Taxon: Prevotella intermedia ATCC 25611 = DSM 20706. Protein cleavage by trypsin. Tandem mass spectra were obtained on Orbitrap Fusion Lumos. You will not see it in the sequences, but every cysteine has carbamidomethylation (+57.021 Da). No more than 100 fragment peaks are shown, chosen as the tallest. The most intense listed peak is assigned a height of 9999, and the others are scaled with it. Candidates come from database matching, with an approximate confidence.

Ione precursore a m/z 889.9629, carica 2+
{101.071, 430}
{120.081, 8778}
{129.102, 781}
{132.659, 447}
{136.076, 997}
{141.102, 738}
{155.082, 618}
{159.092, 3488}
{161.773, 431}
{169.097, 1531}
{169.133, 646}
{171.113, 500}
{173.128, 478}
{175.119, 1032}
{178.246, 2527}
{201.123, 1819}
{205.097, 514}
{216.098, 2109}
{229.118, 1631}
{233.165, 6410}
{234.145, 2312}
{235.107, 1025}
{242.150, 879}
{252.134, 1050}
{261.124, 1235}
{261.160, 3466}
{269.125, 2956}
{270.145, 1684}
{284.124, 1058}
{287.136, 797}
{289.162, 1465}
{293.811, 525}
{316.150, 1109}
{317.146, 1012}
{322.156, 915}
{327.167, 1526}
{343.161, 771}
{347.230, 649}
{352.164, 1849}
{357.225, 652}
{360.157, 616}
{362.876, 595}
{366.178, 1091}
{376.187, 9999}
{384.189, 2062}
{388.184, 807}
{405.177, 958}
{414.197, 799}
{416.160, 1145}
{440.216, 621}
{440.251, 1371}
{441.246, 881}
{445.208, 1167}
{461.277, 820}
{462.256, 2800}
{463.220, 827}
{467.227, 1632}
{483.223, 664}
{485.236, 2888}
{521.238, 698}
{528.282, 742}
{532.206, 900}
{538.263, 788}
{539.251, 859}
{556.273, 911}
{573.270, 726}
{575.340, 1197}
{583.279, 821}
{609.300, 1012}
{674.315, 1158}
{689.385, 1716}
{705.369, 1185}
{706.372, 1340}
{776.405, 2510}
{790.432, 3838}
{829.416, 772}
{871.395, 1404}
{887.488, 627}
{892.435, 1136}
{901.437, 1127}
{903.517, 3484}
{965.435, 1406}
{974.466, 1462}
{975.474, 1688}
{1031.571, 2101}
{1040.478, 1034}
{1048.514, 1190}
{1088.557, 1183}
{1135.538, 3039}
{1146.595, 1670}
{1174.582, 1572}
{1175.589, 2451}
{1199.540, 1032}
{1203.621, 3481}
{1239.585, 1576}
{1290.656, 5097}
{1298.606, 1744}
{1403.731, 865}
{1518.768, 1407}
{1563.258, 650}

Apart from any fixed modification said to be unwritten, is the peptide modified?
Yes, modified as follows: deamidation on N7.

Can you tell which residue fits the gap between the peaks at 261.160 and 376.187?
Observed 115.027, residue mass 115.027, matched to aspartate (D).

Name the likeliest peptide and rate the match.
FLDLSGN(+0.98)QLTNIDLSK (prob. 0.95)

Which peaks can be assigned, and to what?
376.187 b3; 120.081 immonium F; 233.165 a2; 1290.656 y12; 790.432 y7; 903.517 y8; 1203.621 y11; 261.160 b2; 462.256 y4; 234.145 y2; 1031.571 y9; 689.385 y6; 1146.595 y10; 1518.768 y14; 575.340 y5; 316.150 internal-DLS; 1403.731 y13; 414.197 internal-GN(+0.98)QL; 129.102 y1-H2O; 343.161 internal-NID; 347.230 y3; 101.071 immonium Q

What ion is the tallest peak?
m/z 376.187 corresponds to b3, i.e. the first 3 residues (FLD), charge 1+.